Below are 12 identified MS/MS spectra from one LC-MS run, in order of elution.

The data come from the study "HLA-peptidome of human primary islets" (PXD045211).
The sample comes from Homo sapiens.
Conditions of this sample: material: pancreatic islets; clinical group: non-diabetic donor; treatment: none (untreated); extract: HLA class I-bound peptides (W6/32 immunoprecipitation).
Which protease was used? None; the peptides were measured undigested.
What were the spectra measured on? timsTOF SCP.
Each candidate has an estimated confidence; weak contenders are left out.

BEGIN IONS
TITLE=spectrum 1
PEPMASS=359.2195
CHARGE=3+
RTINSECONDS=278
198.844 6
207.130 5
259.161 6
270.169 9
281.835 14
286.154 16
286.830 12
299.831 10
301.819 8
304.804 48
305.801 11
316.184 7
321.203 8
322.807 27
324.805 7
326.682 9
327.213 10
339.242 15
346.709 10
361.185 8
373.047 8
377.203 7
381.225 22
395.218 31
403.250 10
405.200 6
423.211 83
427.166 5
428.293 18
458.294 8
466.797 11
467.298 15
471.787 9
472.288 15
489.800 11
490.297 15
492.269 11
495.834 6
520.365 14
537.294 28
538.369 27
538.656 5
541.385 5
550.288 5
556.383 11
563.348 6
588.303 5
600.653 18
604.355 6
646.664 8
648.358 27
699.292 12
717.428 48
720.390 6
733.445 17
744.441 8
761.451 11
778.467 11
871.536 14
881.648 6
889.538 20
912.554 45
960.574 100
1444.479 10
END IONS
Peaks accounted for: y4 at 428.293 | y5 at 556.383 | b2 at 286.154 | b3 at 423.211 | b5 at 648.358 | b6 at 761.451 | b6++ at 381.225 | b7 at 889.538 | b8 at 960.574 | b3-H2O at 405.200 | b7-H2O at 871.536 | b8-H2O++ at 471.787 | a3 at 395.218 | a6 at 733.445 | int. PKL at 339.242 | int. PKLKA at 538.369
Putative peptide: REHPKLKAP
Match confidence: 0.99
Elemental formula: C48H82N16O12; Calculated mass: 1074.6298 Da; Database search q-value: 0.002; Protein: Mucosa-associated lymphoid tissue lymphoma translocation protein 1 (MALT1, Q9UDY8); Order not fixed by the main ion series: R1-E2

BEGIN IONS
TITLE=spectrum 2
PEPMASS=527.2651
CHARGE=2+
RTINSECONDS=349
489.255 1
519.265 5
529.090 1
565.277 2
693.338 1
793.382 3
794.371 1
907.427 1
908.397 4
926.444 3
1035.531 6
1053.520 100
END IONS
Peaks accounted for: y4 at 489.255 | b5 at 565.277 | b7 at 793.382 | b8 at 907.427 | precursor at 1053.520
Putative peptide: RTYSGPMNK
Match confidence: 0.90
Elemental formula: C44H72N14O14S; Calculated mass: 1052.5073 Da; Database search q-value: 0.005; Protein: Protein POF1B (POF1B, Q8WVV4); Order not fixed by the main ion series: R1-G5, P6-M7

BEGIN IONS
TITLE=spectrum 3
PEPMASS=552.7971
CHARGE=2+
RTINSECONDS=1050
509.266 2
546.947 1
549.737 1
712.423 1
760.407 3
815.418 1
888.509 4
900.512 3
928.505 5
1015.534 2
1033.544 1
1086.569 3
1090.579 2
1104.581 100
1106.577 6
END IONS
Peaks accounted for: y6 at 760.407 | y7 at 888.509 | b6 at 815.418 | b7 at 928.505 | b8 at 1015.534 | a7 at 900.512 | precursor at 1104.581
Putative peptide: SEKQRWISA
Match confidence: 0.90
Elemental formula: C48H77N15O15; Calculated mass: 1103.5724 Da; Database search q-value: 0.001; Protein: Rho guanine nucleotide exchange factor 19 (ARHGEF19, Q8IW93); Order not fixed by the main ion series: S1-E2, Q4-W6

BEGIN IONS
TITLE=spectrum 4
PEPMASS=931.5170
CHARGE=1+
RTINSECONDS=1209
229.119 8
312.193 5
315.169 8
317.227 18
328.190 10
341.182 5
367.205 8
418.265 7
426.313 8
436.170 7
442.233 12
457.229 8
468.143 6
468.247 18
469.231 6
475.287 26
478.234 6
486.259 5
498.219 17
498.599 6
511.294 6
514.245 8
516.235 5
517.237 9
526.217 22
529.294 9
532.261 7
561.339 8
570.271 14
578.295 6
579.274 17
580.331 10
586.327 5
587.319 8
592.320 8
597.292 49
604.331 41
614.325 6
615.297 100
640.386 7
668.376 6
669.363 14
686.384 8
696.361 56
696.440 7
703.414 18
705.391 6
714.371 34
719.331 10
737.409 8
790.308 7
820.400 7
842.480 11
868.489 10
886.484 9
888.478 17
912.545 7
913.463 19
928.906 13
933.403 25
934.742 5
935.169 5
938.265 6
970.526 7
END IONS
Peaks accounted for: y3 at 317.227 | y4 at 418.265 | y5 at 475.287 | y6 at 604.331 | y7 at 703.414 | b2 at 229.119 | b3 at 328.190 | b4 at 457.229 | b5 at 514.245 | b6 at 615.297 | b7 at 714.371 | b8 at 842.480 | y6-H2O at 586.327 | y6-NH3 at 587.319 | y7-NH3 at 686.384 | b6-H2O at 597.292 | b7-H2O at 696.361 | a5 at 486.259
Putative peptide: VEVEGTVKA
Match confidence: 0.99
Elemental formula: C40H70N10O15; Calculated mass: 930.5022 Da; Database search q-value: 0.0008; Protein: Acetyl-CoA carboxylase 1 (ACACA, Q13085); Order not fixed by the main ion series: V1-E2

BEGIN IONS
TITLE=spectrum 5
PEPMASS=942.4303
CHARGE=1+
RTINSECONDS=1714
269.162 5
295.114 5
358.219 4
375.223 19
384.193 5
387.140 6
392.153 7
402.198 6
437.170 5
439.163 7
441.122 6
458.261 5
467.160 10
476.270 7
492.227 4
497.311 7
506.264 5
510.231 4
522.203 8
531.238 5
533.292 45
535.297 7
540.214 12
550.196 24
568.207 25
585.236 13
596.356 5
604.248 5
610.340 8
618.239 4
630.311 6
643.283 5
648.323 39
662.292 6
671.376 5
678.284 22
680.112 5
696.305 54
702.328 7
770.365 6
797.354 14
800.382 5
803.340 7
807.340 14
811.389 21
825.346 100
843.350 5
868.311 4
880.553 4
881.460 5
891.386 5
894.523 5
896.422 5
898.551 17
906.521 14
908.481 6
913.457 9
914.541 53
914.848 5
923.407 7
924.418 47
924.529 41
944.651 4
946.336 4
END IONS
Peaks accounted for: y3 at 375.223 | y4 at 476.270 | y5 at 533.292 | y6 at 648.323 | y7 at 811.389 | b2 at 295.114 | b4 at 467.160 | b5 at 568.207 | b6 at 696.305 | b7 at 825.346 | y4-H2O at 458.261 | y6-H2O at 630.311 | b5-H2O at 550.196 | b6-H2O at 678.284 | b7-H2O at 807.340 | a4 at 439.163 | a5 at 540.214 | a7 at 797.354 | precursor-H2O at 924.418 | int. DGTK at 402.198 | int. YDGT at 437.170
Putative peptide: MYDGTKEV
Match confidence: 0.99
Elemental formula: C40H63N9O15S; Calculated mass: 941.4164 Da; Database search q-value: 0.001; Protein: Interferon regulatory factor 6 (IRF6, O14896); Order not fixed by the main ion series: none

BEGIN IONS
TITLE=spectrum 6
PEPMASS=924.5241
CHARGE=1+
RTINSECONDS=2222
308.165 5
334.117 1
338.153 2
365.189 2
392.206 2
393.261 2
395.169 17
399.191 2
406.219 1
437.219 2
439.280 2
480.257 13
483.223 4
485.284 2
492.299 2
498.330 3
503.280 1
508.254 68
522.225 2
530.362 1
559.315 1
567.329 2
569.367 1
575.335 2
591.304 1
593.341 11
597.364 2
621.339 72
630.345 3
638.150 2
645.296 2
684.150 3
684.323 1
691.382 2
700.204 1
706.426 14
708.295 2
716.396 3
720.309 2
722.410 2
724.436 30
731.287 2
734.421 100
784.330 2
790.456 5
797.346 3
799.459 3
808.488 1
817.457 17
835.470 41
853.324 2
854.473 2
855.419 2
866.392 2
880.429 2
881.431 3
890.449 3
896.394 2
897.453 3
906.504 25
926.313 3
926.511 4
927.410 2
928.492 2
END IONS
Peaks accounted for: y5 at 530.362 | y7 at 724.436 | b4 at 395.169 | b5 at 508.254 | b6 at 621.339 | b7 at 734.421 | b8 at 835.470 | y6-H2O at 569.367 | y7-H2O at 706.426 | b8-H2O at 817.457 | a5 at 480.257 | a6 at 593.341 | precursor-H2O at 906.504 | int. EHGL at 437.219
Putative peptide: AEHGLLLTA
Match confidence: 0.99
Elemental formula: C41H69N11O13; Calculated mass: 923.5076 Da; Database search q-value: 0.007; Protein: Obscurin-like protein 1 (OBSL1, O75147); Order not fixed by the main ion series: A1-E2, H3-G4

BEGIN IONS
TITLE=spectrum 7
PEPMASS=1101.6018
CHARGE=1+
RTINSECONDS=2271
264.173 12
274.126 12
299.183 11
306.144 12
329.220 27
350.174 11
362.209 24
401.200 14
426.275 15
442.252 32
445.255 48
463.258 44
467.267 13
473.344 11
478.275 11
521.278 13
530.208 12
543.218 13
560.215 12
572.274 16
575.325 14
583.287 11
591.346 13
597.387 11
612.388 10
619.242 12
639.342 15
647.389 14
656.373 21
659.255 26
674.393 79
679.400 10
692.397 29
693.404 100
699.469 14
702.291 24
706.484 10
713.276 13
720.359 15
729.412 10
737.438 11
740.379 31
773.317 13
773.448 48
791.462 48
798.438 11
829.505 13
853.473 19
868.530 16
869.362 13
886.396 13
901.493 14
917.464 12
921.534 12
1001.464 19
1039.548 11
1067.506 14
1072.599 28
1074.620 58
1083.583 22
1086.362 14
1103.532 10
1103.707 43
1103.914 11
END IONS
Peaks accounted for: y5 at 639.342 | y6 at 740.379 | y7 at 853.473 | b3 at 362.209 | b4 at 463.258 | b5 at 591.346 | b6 at 692.397 | b7 at 791.462 | b4-H2O at 445.255 | b6-H2O at 674.393 | b7-H2O at 773.448 | precursor-H2O at 1083.583 | int. KTV at 329.220
Putative peptide: FTITKTVEY
Match confidence: 0.99
Elemental formula: C52H80N10O16; Calculated mass: 1100.5754 Da; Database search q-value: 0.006; Protein: Ribosomal protein S6 kinase alpha-3 (RPS6KA3, P51812); Order not fixed by the main ion series: F1-T2, E8-Y9

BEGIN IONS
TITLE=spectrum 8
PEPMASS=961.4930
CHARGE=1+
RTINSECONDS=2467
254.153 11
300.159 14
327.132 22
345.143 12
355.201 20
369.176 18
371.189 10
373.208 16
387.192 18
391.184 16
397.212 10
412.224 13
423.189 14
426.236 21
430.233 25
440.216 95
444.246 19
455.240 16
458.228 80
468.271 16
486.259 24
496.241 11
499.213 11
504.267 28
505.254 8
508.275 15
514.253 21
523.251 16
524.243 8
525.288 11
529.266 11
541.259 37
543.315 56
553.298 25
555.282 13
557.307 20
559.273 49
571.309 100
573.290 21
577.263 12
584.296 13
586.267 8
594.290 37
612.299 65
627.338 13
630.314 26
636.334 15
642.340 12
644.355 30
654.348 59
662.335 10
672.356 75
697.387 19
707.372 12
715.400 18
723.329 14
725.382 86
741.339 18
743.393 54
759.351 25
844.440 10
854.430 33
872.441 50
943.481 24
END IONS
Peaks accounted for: y4 at 391.184 | y5 at 504.267 | y7 at 662.335 | b3 at 300.159 | b4 at 387.192 | b5 at 458.228 | b6 at 571.309 | b7 at 672.356 | b8 at 743.393 | b9 at 872.441 | y5-H2O at 486.259 | b5-H2O at 440.216 | b6-H2O at 553.298 | b7-H2O at 654.348 | b8-H2O at 725.382 | b9-H2O at 854.430 | a5 at 430.233 | a6 at 543.315 | a7 at 644.355 | a8 at 715.400 | a9 at 844.440 | precursor-H2O at 943.481 | int. SALT at 373.208
Putative peptide: GEISALTAEA
Match confidence: 0.99
Elemental formula: C40H68N10O17; Calculated mass: 960.4764 Da; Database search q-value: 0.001; Protein: DNA-binding protein inhibitor ID-1 (ID1, P41134); Order not fixed by the main ion series: G1-I3

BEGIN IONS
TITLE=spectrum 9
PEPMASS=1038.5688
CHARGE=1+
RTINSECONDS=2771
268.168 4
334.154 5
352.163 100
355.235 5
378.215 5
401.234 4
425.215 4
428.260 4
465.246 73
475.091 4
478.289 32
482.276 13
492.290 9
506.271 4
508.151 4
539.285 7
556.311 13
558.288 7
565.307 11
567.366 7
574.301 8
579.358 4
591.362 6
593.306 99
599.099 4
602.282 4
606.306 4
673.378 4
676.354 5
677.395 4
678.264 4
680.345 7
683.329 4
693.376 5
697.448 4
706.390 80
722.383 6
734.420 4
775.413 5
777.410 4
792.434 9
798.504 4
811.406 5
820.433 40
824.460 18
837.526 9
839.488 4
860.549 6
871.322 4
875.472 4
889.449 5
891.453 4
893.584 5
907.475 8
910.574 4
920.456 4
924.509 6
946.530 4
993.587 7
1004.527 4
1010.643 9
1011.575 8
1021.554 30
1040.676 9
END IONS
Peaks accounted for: y7 at 824.460 | b3 at 352.163 | b4 at 465.246 | b5 at 593.306 | b6 at 706.390 | b7 at 820.433 | b8 at 907.475 | y5-H2O at 556.311 | b8-H2O at 889.449 | a5 at 565.307 | a7 at 792.434 | int. IQI at 355.235 | int. HIQI at 492.290
Putative peptide: DVHIQINSI
Match confidence: 0.99
Elemental formula: C45H75N13O15; Calculated mass: 1037.5506 Da; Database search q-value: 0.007; Protein: E3 ubiquitin-protein ligase RNFT1 (RNFT1, Q5M7Z0); Order not fixed by the main ion series: D1-V2

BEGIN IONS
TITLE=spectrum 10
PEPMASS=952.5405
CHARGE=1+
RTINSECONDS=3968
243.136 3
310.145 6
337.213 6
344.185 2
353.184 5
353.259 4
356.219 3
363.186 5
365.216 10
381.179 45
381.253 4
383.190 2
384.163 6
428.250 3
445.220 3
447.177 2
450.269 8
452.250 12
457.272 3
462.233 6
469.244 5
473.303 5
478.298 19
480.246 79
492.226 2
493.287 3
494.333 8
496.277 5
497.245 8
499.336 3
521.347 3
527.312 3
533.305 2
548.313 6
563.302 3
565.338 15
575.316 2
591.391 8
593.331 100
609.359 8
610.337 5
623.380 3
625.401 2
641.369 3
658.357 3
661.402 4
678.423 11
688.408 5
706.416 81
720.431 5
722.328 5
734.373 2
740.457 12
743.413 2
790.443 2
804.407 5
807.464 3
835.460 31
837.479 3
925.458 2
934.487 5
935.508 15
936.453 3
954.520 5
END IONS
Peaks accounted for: y4 at 473.303 | y7 at 740.457 | b3 at 310.145 | b4 at 381.179 | b5 at 480.246 | b6 at 593.331 | b7 at 706.416 | b8 at 835.460 | y6-H2O at 625.401 | b5-H2O at 462.233 | b6-H2O at 575.316 | b7-H2O at 688.408 | a4 at 353.184 | a5 at 452.250 | a6 at 565.338 | a7 at 678.423 | a8 at 807.464 | precursor-NH3 at 935.508 | int. LE at 243.136 | int. LLE at 356.219 | int. PPAV at 365.216 | int. PAVL at 381.253 | int. PPAVL at 478.298 | int. PAVLL at 494.333 | int. PPAVLL at 591.391 | int. PAVLLE at 623.380
Putative peptide: DPPAVLLEV
Match confidence: 0.98
Elemental formula: C44H73N9O14; Calculated mass: 951.5277 Da; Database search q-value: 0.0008; Protein: Low-density lipoprotein receptor-related protein 10 (LRP10, Q7Z4F1); Order not fixed by the main ion series: D1-P2

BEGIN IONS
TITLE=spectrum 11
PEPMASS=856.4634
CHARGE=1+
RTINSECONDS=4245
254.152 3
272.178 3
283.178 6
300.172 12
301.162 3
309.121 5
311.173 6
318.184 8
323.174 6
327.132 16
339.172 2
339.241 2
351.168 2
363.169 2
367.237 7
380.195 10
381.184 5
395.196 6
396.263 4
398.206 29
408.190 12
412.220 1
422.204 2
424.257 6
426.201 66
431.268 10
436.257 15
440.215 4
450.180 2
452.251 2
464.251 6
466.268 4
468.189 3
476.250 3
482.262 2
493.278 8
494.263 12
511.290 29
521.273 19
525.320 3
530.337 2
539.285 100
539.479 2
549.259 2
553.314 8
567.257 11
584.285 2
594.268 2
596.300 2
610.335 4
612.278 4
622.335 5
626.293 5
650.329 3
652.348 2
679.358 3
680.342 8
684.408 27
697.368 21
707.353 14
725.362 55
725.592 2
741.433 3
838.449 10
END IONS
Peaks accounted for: y2 at 318.184 | y3 at 431.268 | y4 at 530.337 | y6 at 684.408 | y7 at 741.433 | b4 at 327.132 | b5 at 426.201 | b6 at 539.285 | b7 at 725.362 | y2-H2O at 300.172 | b4-H2O at 309.121 | b5-H2O at 408.190 | b6-H2O at 521.273 | b7-H2O at 707.353 | a5 at 398.206 | a6 at 511.290 | a7 at 697.368 | precursor-H2O at 838.449 | int. PGV at 254.152 | int. GPGV at 311.173 | int. PGVL at 367.237 | int. PGVLW at 553.314
Putative peptide: DGPGVLWI
Match confidence: 0.99
Elemental formula: C41H61N9O11; Calculated mass: 855.4491 Da; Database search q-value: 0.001; Protein: Schlafen family member 5 (SLFN5, Q08AF3); Order not fixed by the main ion series: P3-G4

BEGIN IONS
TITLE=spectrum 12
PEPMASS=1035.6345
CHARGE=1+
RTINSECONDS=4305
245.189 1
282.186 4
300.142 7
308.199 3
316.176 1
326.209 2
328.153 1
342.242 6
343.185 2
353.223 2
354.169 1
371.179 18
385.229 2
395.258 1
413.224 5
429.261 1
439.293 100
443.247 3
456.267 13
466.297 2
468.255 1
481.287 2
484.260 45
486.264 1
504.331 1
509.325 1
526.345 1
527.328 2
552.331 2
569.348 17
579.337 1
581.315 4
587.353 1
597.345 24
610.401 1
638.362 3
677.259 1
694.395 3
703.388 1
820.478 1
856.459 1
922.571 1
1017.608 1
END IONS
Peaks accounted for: y2 at 245.189 | y3 at 342.242 | y4 at 439.293 | y9 at 922.571 | b3 at 282.186 | b4 at 413.224 | b5 at 484.260 | b6 at 597.345 | b7 at 694.395 | b6-H2O at 579.337 | a4 at 385.229 | a5 at 456.267 | a6 at 569.348 | precursor-H2O at 1017.608 | int. PAM at 300.142 | int. IPP at 308.199 | int. MAI at 316.176 | int. PAMA at 371.179 | int. PAMAIP at 581.315
Putative peptide: IPAMAIPPLI
Match confidence: 0.99
Elemental formula: C50H86N10O11S; Calculated mass: 1034.6198 Da; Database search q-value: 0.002; Protein: Sideroflexin-3 (SFXN3, Q9BWM7); Order not fixed by the main ion series: P2-A3